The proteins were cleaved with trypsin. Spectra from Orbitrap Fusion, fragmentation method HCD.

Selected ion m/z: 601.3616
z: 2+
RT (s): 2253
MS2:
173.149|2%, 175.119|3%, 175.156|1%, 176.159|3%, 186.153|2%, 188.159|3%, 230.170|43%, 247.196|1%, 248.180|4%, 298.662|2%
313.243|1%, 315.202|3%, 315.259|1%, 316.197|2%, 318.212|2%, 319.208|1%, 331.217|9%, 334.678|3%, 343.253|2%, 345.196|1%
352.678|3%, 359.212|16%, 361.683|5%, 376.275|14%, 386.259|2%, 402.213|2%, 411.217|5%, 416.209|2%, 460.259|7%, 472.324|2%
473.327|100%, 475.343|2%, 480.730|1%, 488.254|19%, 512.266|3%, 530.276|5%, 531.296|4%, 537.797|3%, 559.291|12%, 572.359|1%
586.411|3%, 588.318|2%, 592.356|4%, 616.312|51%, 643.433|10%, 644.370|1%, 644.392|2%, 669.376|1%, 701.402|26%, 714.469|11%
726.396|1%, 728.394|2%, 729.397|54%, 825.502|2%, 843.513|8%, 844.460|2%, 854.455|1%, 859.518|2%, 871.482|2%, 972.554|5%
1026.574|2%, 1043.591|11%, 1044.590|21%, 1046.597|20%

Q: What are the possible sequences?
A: [+229.1629]-EEAGIPK[+229.1629] (confident, 99%)

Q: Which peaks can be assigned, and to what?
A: tag ion (230.170), a1 (331.217), b1 (359.212), y1 (376.275), a2 (460.259), y2 (473.327), b2 (488.254), a3 (531.296), b3 (559.291), y3 (586.411), a4 (588.318), prec-H2O++ (592.356), b4 (616.312), y4 (643.433), a5 (701.402), y5 (714.469), b5 (729.397), y6-H2O (825.502), y6 (843.513)